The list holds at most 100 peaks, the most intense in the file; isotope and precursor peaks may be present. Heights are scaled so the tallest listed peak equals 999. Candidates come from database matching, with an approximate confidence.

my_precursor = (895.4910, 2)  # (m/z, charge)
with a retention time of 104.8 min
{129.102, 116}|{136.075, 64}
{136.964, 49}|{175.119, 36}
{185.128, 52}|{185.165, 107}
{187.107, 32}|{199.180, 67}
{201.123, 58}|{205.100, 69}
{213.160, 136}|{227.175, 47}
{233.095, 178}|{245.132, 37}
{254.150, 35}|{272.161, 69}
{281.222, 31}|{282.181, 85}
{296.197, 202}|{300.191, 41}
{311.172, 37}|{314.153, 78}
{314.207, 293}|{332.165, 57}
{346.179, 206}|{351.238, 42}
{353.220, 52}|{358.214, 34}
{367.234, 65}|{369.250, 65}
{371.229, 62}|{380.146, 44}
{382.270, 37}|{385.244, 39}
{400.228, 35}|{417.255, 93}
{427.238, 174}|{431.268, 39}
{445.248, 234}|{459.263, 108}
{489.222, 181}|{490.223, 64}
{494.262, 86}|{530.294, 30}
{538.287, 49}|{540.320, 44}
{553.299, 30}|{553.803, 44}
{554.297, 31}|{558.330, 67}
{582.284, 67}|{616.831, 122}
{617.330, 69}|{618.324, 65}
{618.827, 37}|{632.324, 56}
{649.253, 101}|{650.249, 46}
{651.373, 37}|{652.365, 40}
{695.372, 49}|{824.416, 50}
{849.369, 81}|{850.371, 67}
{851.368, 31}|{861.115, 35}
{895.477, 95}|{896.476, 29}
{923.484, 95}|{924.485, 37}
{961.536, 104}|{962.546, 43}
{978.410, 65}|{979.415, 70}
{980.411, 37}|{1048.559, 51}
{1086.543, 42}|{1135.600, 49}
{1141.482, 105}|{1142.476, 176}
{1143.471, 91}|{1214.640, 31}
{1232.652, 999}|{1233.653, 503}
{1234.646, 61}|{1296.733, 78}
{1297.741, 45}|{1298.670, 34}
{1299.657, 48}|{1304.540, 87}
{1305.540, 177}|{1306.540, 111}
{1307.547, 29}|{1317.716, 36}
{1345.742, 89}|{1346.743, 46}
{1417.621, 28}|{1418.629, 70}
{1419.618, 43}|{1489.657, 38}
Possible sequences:
* IVTMLPSSPNVIEVYK - very strong, 99%
Modified residues: none; Chemical formula: C82H136N18O24S; Precursor mass error: -1.2 ppm; Bond coverage: 9 of 15; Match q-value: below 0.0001; Taxon: Nematostella vectensis; Precursor neutral mass: 1788.967 Da; Order taken from the database: I1-V2, P9-V11, E13-K16
What each peak is: y1-H2O at 129.102, Imm-Y at 136.075, a2 at 185.165, b2 at 213.160, b3-H2O at 296.197, internal-PNV at 311.172, internal-VTM-H2O at 314.153, b3 at 314.207, internal-VTM at 332.165, internal-TML at 346.179, a4 at 417.255, b4-H2O at 427.238, b4 at 445.248, y4 at 538.287, b5-H2O at 540.320, internal-PNVIE at 553.299, b5 at 558.330, internal-PSSPNV at 582.284, y11^2+ at 616.831, y11^2+ 13C at 617.330, y5 at 651.373, internal-PNVIEV at 652.365, y8 at 961.536, y8 13C at 962.546, y9 at 1048.559, y10 at 1135.600, y11-H2O at 1214.640, y11 at 1232.652, y11 13C at 1233.653, y11 13C2 at 1234.646, y12 at 1345.742, y12 13C at 1346.743

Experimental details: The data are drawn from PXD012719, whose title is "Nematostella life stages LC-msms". Organism(s): Nematostella vectensis. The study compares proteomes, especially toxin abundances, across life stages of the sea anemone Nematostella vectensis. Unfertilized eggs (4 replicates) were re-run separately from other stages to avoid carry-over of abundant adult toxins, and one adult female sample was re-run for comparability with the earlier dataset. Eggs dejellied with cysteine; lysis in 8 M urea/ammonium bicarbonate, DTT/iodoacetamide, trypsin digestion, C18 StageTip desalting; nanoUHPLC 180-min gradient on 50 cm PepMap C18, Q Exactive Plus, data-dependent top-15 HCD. The enzyme used for digestion was trypsin. Fragmentation method: HCD.